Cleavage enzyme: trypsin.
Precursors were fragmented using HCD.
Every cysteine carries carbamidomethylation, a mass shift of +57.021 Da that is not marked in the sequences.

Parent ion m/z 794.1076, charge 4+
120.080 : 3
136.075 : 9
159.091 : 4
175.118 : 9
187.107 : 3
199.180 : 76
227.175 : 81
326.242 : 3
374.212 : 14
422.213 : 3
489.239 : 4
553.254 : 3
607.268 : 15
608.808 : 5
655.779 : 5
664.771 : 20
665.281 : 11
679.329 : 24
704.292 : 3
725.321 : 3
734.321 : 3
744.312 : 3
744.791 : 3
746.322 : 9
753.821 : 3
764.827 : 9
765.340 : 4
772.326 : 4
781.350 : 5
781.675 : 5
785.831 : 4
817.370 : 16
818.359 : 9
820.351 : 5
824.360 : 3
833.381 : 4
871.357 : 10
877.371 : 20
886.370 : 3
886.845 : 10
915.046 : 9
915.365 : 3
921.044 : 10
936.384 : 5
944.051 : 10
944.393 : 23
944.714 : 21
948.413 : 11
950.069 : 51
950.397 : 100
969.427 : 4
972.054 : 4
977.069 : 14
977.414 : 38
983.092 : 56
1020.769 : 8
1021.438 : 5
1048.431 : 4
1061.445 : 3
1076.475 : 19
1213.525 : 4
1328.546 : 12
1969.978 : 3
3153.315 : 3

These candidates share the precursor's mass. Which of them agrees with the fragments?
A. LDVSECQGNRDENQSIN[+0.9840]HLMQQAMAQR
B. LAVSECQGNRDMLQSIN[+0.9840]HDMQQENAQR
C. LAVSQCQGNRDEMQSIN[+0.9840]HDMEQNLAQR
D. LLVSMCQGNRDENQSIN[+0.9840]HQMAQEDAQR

LLVSMCQGNRDENQSIN[+0.9840]HQMAQEDAQR, candidate D.

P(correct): 95%
Assigned peaks: y1 = 175.118, y3 = 374.212, y4 = 489.239, y7 = 817.370, y8 = 948.413, y9 = 1076.475, y10 = 1213.525, y10 2+ = 607.268, y11 = 1328.546, y11 2+ = 664.771, y13 2+ = 764.827, y16 2+ = 950.397, y20 3+ = 781.350, y22 3+ = 877.371, y23 3+ = 921.044, y24 3+ = 950.069, y25 3+ = 983.092, y26 3+ = 1020.769, b2 = 227.175, b3 = 326.242, y11-H2O 2+ = 655.779, y14-NH3 2+ = 820.351, a2 = 199.180, int. VS = 187.107